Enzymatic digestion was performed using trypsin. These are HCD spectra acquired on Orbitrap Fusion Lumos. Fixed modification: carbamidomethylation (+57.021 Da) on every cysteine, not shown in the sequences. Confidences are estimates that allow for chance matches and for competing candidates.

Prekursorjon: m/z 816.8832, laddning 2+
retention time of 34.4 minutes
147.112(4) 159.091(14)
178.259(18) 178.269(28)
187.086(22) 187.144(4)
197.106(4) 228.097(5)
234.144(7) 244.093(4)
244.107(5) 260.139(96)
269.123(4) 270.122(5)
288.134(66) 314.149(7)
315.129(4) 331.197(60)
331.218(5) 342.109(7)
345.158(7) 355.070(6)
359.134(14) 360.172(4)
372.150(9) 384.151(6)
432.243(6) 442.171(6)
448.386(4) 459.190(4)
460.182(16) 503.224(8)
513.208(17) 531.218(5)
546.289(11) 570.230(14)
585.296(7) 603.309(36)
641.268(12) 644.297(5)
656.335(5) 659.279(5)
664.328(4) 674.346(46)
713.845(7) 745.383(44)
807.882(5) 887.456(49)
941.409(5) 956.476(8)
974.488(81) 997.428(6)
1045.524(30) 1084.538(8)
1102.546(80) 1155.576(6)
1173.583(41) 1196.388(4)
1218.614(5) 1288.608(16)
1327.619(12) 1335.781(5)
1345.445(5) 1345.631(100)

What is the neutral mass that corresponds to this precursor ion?
Taking the proton mass 1.00728 off the m/z and then multiplying by 2 gives 1631.752 Da.

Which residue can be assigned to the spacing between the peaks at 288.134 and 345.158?
With a residue mass of 57.021, glycine (G) matches the gap of 57.024.

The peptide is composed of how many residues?
It contains 19 residues.

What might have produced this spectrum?
1. TWGDAGASAAAAGGGTPSK [secure]

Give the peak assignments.
y1 147.112, y2 234.144, y3 331.197, y4 432.243, y6 546.289, y7 603.309, y8 674.346, y9 745.383, y11 887.456, y12 974.488, y13 1045.524, y14 1102.546, y15 1173.583, y16 1288.608, y17 1345.631, b2 288.134, b3 345.158, b4 460.182, b5 531.218, b7 659.279, y7-H2O 585.296, y8-H2O 656.335, y12-H2O 956.476, y14-H2O 1084.538, y15-H2O 1155.576, y17-H2O 1327.619, b2-H2O 270.122, b4-H2O 442.171, b5-H2O 513.208, b6-H2O 570.230, b7-H2O 641.268, b11-H2O 941.409, a2 260.139, a5 503.224, p-H2O^2 807.882, internal GDA 244.093, internal WG 244.107, internal DAGA 315.129, internal WGD 359.134, immonium W 159.091